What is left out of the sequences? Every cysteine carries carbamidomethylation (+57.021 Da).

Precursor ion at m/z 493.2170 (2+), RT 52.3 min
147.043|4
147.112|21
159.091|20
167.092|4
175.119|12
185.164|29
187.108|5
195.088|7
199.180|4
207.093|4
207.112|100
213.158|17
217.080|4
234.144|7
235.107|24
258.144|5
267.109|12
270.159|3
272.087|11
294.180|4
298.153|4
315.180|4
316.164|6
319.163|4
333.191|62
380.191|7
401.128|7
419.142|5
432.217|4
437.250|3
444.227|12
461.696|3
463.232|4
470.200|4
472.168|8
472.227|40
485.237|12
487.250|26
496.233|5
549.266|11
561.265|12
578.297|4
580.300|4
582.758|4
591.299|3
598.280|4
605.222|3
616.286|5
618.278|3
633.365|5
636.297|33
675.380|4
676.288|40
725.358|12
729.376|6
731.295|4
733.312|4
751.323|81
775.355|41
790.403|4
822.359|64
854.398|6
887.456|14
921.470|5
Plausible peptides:
1. YADSSEWK - 0.99
Mods: none
Chemical formula: C44H60N10O16
Theoretical neutral mass: 984.4189 Da
Share of listed intensity explained: 51%
Bonds covered: 6 of 7
From protein: Ig-like domain-containing protein (Bd0479, Q6MQI7)
Position in protein: 315-322
Taxon: Bdellovibrio bacteriovorus
Measured neutral mass: 984.419 Da
Stretches of unproven order: S5-E6
Marked peaks: a2 (207.112) | y6 (751.323) | y7 (822.359) | y2 (333.191) | y5 (636.297) | b2 (235.107) | y1 (147.112) | imm. W (159.091) | y3-H2O (444.227) | y4 (549.266) | y2-NH3 (316.164) | DSSE internal (419.142) | y2-H2O (315.180) | y6-H2O (733.312) | SE internal (217.080)

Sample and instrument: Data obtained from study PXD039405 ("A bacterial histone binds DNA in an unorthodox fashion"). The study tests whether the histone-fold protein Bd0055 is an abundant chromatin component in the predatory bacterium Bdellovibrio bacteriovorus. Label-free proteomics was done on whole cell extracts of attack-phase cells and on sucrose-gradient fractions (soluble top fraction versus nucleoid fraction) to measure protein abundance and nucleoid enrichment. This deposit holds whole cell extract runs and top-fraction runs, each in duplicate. Sample conditions: organism: Bdellovibrio bacteriovorus; material: cells; extract: whole cell extract; method: Q Exactive, HCD, 120 min gradient. The digestion used trypsin. Fragmentation = HCD.